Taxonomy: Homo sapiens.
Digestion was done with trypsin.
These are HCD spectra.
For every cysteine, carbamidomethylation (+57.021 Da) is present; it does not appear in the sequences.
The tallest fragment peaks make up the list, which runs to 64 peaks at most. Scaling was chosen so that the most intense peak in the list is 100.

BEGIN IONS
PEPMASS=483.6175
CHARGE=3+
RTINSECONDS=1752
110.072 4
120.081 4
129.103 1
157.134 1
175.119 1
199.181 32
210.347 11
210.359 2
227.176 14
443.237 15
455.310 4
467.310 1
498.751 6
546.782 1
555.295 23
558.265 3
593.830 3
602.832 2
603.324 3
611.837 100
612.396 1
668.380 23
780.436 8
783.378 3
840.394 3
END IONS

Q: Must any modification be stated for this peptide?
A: No, nothing to report.

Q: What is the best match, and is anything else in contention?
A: LLLLRGPQDGGPGR
Assignment confidence: 99%

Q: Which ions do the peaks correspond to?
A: 611.837 (y12 2+), 199.181 (a2), 555.295 (y11 2+), 668.380 (y13 2+), 443.237 (y5), 227.176 (b2), 498.751 (y10 2+), 603.324 (y12-NH3 2+), 840.394 (y9), 558.265 (y6), 783.378 (y8), 602.832 (y12-H2O 2+), 175.119 (y1), 546.782 (y11-NH3 2+)

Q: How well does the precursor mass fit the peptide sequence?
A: The calculated m/z is 483.6159, so the error is +3.3 ppm.

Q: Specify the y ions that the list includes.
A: y1, y5, y6, y8, y9, y10, y11, y12 and y13.